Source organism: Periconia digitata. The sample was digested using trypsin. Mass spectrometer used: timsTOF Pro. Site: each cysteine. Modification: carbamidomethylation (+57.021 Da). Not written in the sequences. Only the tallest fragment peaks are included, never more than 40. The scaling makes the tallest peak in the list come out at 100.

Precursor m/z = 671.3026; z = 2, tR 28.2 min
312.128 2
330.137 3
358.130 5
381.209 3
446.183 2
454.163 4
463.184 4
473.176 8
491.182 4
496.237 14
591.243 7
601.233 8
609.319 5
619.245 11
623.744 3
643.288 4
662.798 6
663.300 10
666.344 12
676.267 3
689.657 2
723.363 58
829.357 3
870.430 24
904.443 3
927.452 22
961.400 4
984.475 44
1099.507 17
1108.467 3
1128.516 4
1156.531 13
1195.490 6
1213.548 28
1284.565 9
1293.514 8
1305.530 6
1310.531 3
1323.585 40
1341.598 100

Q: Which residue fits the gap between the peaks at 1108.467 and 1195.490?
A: The peaks are 87.023 apart, matching serine (S) with residue mass 87.032.

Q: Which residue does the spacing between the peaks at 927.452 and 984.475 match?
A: With a residue mass of 57.021, glycine (G) matches the gap of 57.023.

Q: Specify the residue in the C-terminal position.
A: Lysine, symbol K.

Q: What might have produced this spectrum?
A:
  GAGGDGGFGGIDFSK [0.99]

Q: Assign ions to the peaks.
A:
381.21,y3
496.24,y4
609.32,y5
666.34,y6
723.36,y7
870.43,y8
927.45,y9
984.48,y10
1099.51,y11
1156.53,y12
1213.55,y13
1284.57,y14
358.13,b5
619.25,b8
676.27,b9
961.40,b12
1108.47,b13
1195.49,b14
454.16,b7-H2O
601.23,b8-H2O
330.14,a5
662.80,parent-NH3++
1341.60,parent